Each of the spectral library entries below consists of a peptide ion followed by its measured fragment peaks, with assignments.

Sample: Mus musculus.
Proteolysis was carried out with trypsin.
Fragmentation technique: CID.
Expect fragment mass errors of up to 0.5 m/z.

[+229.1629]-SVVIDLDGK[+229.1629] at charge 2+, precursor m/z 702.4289
(230.3; 29)
(248.2; 34)
(317.2; 40) = b1
(342.9; 201)
(376.3; 35) = y1
(416.2; 57)
(432.7; 40)
(433.3; 464) = y2
(436.0; 319)
(458.5; 33)
(503.5; 104)
(515.3; 122) = b3
(517.7; 403)
(547.3; 118)
(548.3; 70)
(553.0; 45)
(553.7; 29)
(567.2; 242)
(577.6; 56)
(595.4; 33)
(596.2; 29)
(628.3; 85) = b4
(659.7; 35)
(660.4; 40)
(661.3; 281) = y4
(667.2; 83)
(669.1; 43)
(670.3; 98)
(671.1; 31)
(675.8; 130)
(678.0; 33)
(681.1; 117)
(682.2; 36)
(684.4; 223)
(685.2; 100)
(686.2; 1000)
(687.6; 141)
(689.1; 50)
(690.5; 52)
(692.1; 33)
(693.4; 143) = precursor-H2O++
(711.7; 47)
(743.3; 304) = b5
(744.1; 105)
(744.8; 58)
(776.4; 90) = y5
(805.3; 137)
(826.6; 30)
(837.4; 608)
(853.3; 55)
(854.5; 313)
(856.4; 42) = b6
(877.9; 35)
(886.5; 197)
(887.2; 297)
(889.3; 85)
(936.4; 73)
(968.5; 453)
(971.5; 429) = b7
(988.5; 70) = y7
(1061.6; 172)
(1087.5; 36) = y8
(1245.6; 33)
(1248.4; 35)
Reliability: 0.99

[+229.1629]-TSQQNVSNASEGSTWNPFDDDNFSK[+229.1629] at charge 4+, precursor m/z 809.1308
(376.2; 210) = y1
(444.2; 130)
(463.2; 666) = y2
(464.2; 104) = y2 M+1
(546.0; 76) = b3
(580.3; 868) = b9++
(581.4; 74)
(610.2; 149) = y3
(614.9; 140)
(623.6; 101)
(624.2; 92)
(657.4; 929) = y9++
(666.8; 67)
(678.9; 80)
(679.5; 172)
(705.5; 79)
(706.4; 66)
(708.3; 79)
(714.5; 1000) = y10++
(716.9; 399) = b12++
(751.9; 124)
(752.8; 123)
(759.4; 72)
(760.5; 195) = b13++
(779.0; 68)
(783.0; 185)
(784.3; 67)
(787.4; 103)
(788.1; 184) = b5
(789.1; 91) = b5 M+1
(791.5; 174)
(793.1; 246)
(795.9; 513)
(797.5; 74)
(798.5; 138)
(800.3; 790)
(801.7; 103) = b14-H2O++
(839.1; 76) = y5
(857.7; 113) = y12++
(858.5; 128)
(869.9; 71)
(887.2; 275) = b6
(888.3; 212)
(895.1; 806) = b15-H2O++
(901.4; 170) = y13++
(903.9; 246) = b15++
(912.7; 470)
(918.3; 233)
(919.0; 208)
(921.0; 114)
(924.7; 365)
(926.1; 119)
(930.0; 583) = y14++
(931.0; 77)
(936.1; 66)
(943.0; 91)
(952.2; 156)
(953.8; 114)
(961.0; 179) = b16++
(994.1; 92) = y15++
(994.9; 77)
(1038.0; 212) = y16++
(1159.3; 88) = b9
(1313.3; 93) = y9
Reliability: 0.99

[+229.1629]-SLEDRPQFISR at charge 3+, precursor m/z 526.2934
(175.2; 29)
(230.2; 43)
(243.9; 24)
(317.2; 30)
(329.4; 100)
(365.7; 38)
(374.3; 55) = y6++
(375.2; 33)
(376.3; 38)
(401.9; 62)
(415.8; 198) = b5++
(430.3; 62) = b2
(443.6; 155)
(452.4; 482) = y7++
(459.5; 65)
(464.8; 29)
(473.4; 40)
(486.3; 244)
(487.3; 45)
(491.1; 99)
(492.6; 66)
(493.6; 25)
(494.3; 402)
(495.9; 33)
(498.2; 28)
(500.4; 169)
(502.0; 361)
(504.8; 78)
(505.7; 36)
(506.6; 62)
(508.4; 59)
(509.9; 1000) = y8++
(512.5; 25)
(514.6; 79)
(516.2; 52)
(517.4; 97)
(520.3; 242) = precursor-H2O+++
(522.3; 53) = y4
(530.3; 37)
(531.2; 36)
(539.7; 248)
(558.3; 31)
(559.2; 407) = b3
(560.1; 84) = b3 M+1
(587.8; 38)
(599.3; 29)
(601.7; 120) = b8++
(631.0; 52)
(644.3; 59)
(650.1; 33)
(658.3; 154) = b9++
(673.1; 35)
(674.2; 237) = b4
(675.2; 33) = b4 M+1
(688.1; 87)
(692.9; 69)
(701.8; 276) = b10++
(710.7; 540)
(730.3; 32)
(747.1; 188) = y6
(748.1; 52) = y6 M+1
(752.3; 151)
(808.9; 43)
(813.2; 39)
Reliability: 0.99